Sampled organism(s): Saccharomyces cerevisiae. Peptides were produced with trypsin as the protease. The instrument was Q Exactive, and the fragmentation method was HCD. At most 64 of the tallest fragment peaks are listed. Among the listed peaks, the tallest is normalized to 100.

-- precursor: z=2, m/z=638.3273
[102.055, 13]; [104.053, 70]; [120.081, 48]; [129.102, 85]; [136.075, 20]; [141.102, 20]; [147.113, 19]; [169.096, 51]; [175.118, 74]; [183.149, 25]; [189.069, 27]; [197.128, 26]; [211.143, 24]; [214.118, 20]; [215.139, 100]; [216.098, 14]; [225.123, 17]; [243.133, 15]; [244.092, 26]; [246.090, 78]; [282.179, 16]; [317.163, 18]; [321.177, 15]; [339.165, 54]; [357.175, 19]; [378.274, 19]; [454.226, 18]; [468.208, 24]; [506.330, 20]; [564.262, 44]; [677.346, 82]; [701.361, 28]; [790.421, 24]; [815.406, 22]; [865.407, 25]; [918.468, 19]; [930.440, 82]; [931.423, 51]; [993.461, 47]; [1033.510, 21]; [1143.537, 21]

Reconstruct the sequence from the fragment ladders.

Since the precursor at m/z 638.3273 has charge 2+, its neutral mass is 1274.640 Da.

y ladder, starting at 19.018 for water plus a proton, read from the C-terminus:
y1 147.113: +128.095 = K
y3 321.177: +174.064 = perhaps A + C, or S + S (order unknown)
y5 564.262: +243.085 = perhaps D + Q, or E + N, or G + W (order unknown)
y6 677.346: +113.084 = L/I
y7 790.421: +113.075 = L/I
y9 1033.510: +243.089 = perhaps D + Q, or E + N, or G + W (order unknown)
MH+ minus the last y ion: 242.14 = perhaps E + L/I, or K + N (order unknown)

Series: b; read from: N-terminus; start: a proton (1.007):
b2 243.133: +242.126 = perhaps E + L/I, or K + N (order unknown)
b3 357.175: +114.042 = N

Joining the ladders at b 357.175 and y 790.421: 129.06 = E

These singly charged ions give only part of the sequence: <gap 242.126>NELL<gap 243.085><gap 174.064>K. Mass does not tell L from I, so L stands for either.

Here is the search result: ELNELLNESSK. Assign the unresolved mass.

EL weighs 242.127, for the gap of 242.126.
NE weighs 243.086, for the gap of 243.085.
SS weighs 174.064, for the gap of 174.064.
Calculated mass 1274.635 Da; observed 1274.640 Da.

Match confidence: secure, 99%
Labelled peaks:
mz,ion
102.055,a1+
129.102,y1-H2O+
147.113,y1+
215.139,a2+
225.123,b2-H2O+
243.133,b2+
321.177,y3+
339.165,b3-H2O+
357.175,b3+
468.208,b4-H2O+
564.262,y5+
677.346,y6+
790.421,y7+
1033.510,y9+
Probably co-isolated: MGGVDNSYYLR, charge 2, m/z 637.80; its peaks: y1+ 175.118, b2+ 189.069, b3+ 246.090, y5+ 701.361, y6+ 815.406, y10+ 1143.537